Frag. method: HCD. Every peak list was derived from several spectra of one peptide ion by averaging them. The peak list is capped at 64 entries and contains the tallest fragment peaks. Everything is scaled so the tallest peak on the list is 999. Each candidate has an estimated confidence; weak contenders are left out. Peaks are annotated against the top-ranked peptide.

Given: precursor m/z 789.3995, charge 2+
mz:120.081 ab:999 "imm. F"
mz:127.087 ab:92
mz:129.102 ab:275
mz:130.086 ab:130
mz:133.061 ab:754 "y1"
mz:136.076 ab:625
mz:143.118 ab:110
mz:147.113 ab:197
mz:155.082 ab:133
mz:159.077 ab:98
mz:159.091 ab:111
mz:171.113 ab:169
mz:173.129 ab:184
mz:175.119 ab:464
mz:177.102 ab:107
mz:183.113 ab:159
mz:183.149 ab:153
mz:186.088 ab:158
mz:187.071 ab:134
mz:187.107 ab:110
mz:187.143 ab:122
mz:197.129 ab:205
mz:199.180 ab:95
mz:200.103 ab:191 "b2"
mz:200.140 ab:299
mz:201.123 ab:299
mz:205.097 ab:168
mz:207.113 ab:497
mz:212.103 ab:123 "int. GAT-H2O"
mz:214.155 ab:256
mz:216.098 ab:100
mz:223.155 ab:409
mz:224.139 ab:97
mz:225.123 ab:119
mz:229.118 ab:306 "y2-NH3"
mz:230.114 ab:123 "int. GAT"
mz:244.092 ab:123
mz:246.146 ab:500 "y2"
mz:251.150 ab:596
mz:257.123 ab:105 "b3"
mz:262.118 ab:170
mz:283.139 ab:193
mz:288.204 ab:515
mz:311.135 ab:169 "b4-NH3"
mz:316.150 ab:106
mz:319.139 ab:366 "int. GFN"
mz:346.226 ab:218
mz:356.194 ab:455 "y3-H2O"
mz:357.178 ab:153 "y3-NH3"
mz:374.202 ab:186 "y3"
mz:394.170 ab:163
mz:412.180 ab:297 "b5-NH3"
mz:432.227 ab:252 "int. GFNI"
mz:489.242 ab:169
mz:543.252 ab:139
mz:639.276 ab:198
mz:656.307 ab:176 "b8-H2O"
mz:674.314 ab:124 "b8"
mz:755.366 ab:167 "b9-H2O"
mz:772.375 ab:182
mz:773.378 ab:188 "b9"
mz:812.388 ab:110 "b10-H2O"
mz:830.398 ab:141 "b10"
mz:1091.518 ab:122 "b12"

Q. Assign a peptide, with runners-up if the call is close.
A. QAGATSSAVGFNIQLN (0.99)

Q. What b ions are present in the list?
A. b2, b3, b8, b9, b10 and b12.

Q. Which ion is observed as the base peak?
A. m/z 120.081 is assigned as imm. F, that is, the immonium ion of phenylalanine.